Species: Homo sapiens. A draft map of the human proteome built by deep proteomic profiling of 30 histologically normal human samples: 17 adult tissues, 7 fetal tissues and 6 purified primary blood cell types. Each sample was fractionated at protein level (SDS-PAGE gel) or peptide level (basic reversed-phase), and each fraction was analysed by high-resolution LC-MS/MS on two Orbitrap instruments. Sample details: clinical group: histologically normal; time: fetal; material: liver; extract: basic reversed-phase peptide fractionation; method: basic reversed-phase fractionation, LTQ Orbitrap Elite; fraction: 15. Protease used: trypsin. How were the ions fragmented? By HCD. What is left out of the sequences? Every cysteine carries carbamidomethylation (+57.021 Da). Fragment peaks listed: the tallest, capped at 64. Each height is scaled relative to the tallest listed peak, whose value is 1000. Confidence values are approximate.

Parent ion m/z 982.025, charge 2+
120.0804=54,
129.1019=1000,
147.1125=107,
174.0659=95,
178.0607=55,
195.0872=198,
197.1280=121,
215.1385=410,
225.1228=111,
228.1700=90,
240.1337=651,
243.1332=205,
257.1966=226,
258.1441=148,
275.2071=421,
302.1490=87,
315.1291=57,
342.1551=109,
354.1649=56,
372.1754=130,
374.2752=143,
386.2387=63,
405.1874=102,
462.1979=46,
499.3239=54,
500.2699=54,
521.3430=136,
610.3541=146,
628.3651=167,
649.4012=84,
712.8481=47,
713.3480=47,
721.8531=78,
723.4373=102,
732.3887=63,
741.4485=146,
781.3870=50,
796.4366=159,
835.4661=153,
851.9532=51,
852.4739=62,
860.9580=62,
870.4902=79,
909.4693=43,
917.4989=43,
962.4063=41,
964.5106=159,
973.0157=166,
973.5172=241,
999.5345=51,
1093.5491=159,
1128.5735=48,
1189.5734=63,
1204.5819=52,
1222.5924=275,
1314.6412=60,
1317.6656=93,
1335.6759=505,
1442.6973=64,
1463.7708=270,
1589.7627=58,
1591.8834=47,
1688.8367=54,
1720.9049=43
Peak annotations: 147.1125: y1 +K, 275.2071: y2 +K, 374.2752: y3 +V, 521.3430: y4 +F, 649.4012: y5 +Q, 835.4661: y7 +GE, 964.5106: y8 +E, 1093.5491: y9 +E, 1222.5924: y10 +E, 1335.6759: y11 +L, 1463.7708: y12 +K, 732.3887: y12++, 796.4366: y13++ +K, 1720.9049: y14 +E, 860.9580: y14++, 917.4989: y15++ +I, 243.1332: b2 +EI, 372.1754: b3 +E, 500.2699: b4 +K, 628.3651: b5 +K, 741.4485: b6 +L, 870.4902: b7 +E, 999.5345: b8 +E, 1128.5735: b9 +E, 1314.6412: b11 +GE, 1442.6973: b12 +Q, 721.8531: b12++, 1589.7627: b13 +F, 1688.8367: b14 +V, 129.1019: y1-H2O, 257.1966: y2-H2O, 1204.5819: y10-H2O, 1317.6656: y11-H2O, 851.9532: y14-H2O++, 225.1228: b2-H2O, 354.1649: b3-H2O, 610.3541: b5-H2O, 723.4373: b6-H2O, 852.4739: b7-H2O, 712.8481: b12-H2O++, 215.1385: a2, 973.0157: precursor-H2O++, 228.1700: internal-VK, 240.1337: internal-EK-H2O, 258.1441: internal-EK, 315.1291: internal-GEQ, 386.2387: internal-EKK, 462.1979: internal-GEQF, 499.3239: internal-IEKK, 120.0804: imm. F, 713.3480: b12-H2O++ M+1, 973.5172: precursor-H2O++ M+1
Peptide call: EIEKKLEEEGEQFVKK
Est. probability: 99%
Molecular formula: C87H143N21O30; Matched intensity: 89%; Backbone bonds with an ion: 14 of 15; Measured neutral mass: 1962.035 Da; Order not fixed by the main ion series: G10-E11